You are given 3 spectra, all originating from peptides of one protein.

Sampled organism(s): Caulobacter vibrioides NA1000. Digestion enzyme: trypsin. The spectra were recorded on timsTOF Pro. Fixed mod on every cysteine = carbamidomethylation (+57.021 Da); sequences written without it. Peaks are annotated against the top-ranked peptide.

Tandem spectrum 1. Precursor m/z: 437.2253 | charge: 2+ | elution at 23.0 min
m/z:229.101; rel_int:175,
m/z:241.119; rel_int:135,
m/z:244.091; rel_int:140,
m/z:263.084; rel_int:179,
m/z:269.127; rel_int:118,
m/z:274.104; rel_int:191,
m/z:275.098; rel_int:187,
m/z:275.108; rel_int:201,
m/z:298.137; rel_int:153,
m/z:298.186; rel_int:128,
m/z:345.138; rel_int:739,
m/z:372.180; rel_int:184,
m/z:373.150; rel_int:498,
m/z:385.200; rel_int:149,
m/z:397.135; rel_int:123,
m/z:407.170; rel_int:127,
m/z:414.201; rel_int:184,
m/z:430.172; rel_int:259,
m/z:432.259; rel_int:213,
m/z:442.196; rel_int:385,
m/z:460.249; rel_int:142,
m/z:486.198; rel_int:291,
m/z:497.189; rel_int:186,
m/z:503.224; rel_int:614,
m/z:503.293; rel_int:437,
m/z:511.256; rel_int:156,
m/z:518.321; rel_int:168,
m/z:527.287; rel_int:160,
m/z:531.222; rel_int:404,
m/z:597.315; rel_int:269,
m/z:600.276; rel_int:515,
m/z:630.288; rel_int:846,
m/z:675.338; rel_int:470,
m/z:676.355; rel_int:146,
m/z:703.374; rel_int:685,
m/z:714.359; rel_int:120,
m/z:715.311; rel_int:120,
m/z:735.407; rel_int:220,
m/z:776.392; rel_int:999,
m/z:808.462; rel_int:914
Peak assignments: y_7 = 776.392 | int(TGDA) = 345.138 | int(DAW) = 373.150 | y_6 = 675.338 | y_4 = 503.293 | b_5 = 442.196 | int(GDAW) = 430.172 | y_3 = 432.259 | int(TGD) = 274.104 | int(GDA) = 244.091
Possible sequences:
1) PTGDAWVK (prob. 95%)

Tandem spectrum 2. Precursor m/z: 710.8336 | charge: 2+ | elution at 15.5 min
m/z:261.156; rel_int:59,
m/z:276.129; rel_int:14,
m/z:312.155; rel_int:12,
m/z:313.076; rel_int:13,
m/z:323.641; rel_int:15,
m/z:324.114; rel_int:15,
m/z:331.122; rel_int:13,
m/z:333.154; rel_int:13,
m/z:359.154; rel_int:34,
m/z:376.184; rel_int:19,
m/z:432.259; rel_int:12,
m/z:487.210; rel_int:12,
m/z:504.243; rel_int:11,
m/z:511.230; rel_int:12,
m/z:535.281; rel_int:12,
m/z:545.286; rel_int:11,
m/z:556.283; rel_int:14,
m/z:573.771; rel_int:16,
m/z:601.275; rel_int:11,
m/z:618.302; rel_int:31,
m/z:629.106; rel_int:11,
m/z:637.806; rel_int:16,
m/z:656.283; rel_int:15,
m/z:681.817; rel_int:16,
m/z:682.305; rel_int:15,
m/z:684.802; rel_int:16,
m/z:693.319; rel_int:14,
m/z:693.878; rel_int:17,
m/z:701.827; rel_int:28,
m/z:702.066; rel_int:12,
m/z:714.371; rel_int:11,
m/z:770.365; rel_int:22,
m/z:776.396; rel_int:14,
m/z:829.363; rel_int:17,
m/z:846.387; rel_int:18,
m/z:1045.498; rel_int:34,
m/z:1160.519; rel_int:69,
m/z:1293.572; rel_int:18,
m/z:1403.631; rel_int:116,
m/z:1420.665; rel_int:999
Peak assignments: precursor = 1420.665 | b_10 = 1160.519 | y_2 = 261.156 | y_3-17 = 359.154 | b_9 = 1045.498 | b_5 = 618.302 | precursor-18^2 = 701.827 | y_3 = 376.184 | b_7 = 846.387 | b_7-17 = 829.363 | b_3 = 333.154 | y_4-17 = 487.210 | b_5-17 = 601.275 | y_4 = 504.243
Possible sequences:
1) FQGERPMAQDNK (prob. 99%)

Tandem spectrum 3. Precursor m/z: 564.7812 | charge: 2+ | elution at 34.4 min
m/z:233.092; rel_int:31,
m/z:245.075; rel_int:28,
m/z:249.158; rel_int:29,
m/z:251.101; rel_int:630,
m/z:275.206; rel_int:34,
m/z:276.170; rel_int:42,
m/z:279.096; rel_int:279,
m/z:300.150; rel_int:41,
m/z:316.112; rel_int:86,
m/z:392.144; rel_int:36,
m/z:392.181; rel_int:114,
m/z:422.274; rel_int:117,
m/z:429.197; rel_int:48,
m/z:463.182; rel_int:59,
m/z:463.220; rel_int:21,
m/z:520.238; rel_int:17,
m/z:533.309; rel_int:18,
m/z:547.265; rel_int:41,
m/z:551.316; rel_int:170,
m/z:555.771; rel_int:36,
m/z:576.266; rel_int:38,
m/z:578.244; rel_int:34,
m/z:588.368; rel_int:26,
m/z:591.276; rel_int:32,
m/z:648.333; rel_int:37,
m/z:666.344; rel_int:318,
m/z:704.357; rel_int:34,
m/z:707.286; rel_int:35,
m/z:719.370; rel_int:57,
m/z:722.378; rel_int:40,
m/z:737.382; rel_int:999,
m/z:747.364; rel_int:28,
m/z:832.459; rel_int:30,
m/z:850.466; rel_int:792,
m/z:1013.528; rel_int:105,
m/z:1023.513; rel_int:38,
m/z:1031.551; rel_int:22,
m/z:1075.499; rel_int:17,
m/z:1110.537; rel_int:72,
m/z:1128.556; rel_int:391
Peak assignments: y_6 = 737.382 | y_7 = 850.466 | a_2 = 251.101 | precursor = 1128.556 | y_5 = 666.344 | b_2 = 279.096 | y_4 = 551.316 | y_3 = 422.274 | b_3 = 392.181 | y_8 = 1013.528 | int(ADE) = 316.112 | int(ADEF) = 463.182 | y_6-18 = 719.370 | int(LADE) = 429.197 | int(FK) = 276.170 | y_5-18 = 648.333 | int(DEF) = 392.144 | precursor-18^2 = 555.771 | b_6 = 707.286 | y_2 = 275.206 | b_5 = 578.244 | y_7-18 = 832.459 | int(DE) = 245.075 | b_4 = 463.220 | y_4-18 = 533.309 | int(DEFK) = 520.238
Possible sequences:
1) DYLADEFKK (prob. 99%)

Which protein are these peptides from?
Chaperone protein DnaK (dnaK, P20442).

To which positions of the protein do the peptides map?
PTGDAWVK (97-104), DYLADEFKK (233-241), FQGERPMAQDNK (436-447).

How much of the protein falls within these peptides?
They cover 5% of the protein, 29 of its 631 residues.